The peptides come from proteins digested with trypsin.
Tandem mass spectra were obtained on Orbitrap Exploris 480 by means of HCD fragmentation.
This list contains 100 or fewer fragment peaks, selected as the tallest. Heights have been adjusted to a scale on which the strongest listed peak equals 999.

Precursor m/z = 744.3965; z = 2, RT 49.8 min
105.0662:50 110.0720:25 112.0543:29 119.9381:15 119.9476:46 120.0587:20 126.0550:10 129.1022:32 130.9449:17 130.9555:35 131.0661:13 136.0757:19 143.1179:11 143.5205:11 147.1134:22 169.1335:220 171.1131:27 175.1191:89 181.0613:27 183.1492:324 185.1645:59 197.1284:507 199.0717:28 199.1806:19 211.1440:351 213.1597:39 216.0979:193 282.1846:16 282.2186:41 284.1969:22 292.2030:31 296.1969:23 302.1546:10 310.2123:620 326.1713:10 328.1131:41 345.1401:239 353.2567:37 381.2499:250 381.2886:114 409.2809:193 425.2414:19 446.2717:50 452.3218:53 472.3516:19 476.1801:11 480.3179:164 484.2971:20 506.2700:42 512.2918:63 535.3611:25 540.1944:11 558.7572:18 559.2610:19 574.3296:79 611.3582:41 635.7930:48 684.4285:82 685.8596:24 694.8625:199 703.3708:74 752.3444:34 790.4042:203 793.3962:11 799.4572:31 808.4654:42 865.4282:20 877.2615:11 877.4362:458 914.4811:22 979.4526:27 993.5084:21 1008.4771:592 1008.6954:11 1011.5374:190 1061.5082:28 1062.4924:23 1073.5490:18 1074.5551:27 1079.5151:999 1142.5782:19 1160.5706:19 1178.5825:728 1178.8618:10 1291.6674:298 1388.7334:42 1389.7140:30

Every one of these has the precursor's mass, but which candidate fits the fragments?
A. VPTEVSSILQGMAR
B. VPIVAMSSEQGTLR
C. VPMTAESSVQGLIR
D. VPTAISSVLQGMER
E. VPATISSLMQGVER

B; VPIVAMSSEQGTLR.

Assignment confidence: firm, 99%
Marked peaks: 1079.5151 = y10, 1178.5825 = y11, 310.2123 = b3, 1008.4771 = y9, 197.1284 = b2, 877.4362 = y8, 211.1440 = internal-PI, 183.1492 = internal-PI-CO, 1291.6674 = y12, 381.2499 = internal-PIVA, 345.1401 = internal-SEQ, 169.1335 = a2, 790.4042 = y7, 694.8625 = y13^2, 409.2809 = b4, 480.3179 = b5, 381.2886 = a4, 175.1191 = y1, 574.3296 = y5, 703.3708 = y6, 512.2918 = internal-PIVAM, 185.1645 = internal-IV-CO, 452.3218 = a5, 446.2717 = y4, 611.3582 = b6, 282.2186 = a3, 213.1597 = internal-IV, 292.2030 = b3-H2O, 1061.5082 = y10-H2O, 171.1131 = internal-VA, 685.8596 = y13-H2O^2, 1062.4924 = y10-NH3, 284.1969 = internal-IVA, 1160.5706 = y11-H2O, 143.1179 = internal-VA-CO, 302.1546 = internal-VAM